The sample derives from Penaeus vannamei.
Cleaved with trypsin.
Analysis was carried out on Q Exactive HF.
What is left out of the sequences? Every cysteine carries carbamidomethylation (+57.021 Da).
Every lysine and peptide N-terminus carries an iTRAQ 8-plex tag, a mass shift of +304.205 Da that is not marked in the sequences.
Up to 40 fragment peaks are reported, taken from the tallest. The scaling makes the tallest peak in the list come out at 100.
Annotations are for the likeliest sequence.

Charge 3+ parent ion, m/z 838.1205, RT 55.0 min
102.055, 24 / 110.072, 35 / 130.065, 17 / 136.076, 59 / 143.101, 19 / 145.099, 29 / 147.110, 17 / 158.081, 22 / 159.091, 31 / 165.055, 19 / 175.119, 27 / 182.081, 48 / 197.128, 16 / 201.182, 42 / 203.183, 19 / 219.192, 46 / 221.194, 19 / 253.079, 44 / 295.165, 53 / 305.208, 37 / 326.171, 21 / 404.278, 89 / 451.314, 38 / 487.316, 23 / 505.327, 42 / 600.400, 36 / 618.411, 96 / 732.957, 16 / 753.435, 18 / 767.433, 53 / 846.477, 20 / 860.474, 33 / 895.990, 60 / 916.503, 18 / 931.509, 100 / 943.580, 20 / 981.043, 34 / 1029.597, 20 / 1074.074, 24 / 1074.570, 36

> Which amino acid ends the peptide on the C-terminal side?
Y, tyrosine.

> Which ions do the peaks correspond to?
182.08 y1 +Y | 295.17 y2 +L | 404.28 b1 +V | 505.33 b2 +T | 618.41 b3 +I | 943.58 b6 +PVE | 767.43 b12++ | 860.47 b13++ +W | 895.99 b14++ +A | 931.51 b15++ +A | 981.04 b16++ +V | 1074.07 b18++ +EG | 487.32 b2-H2O | 600.40 b3-H2O | 197.13 internal-PV | 326.17 internal-PVE | 102.06 imm(E) | 110.07 imm(H) | 136.08 imm(Y) | 159.09 imm(W) | 1074.57 b18++ iso1

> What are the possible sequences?
#1 VTIPVELGEGPHWAAVEGALY [0.99]

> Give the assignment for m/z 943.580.
m/z 943.580 corresponds to b6, i.e. the first 6 residues (VTIPVE), charge 1+.

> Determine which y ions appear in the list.
y1 and y2.

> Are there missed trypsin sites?
No missed sites.

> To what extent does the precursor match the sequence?
The mass error is +3.2 ppm, as the calculated m/z is 838.1178.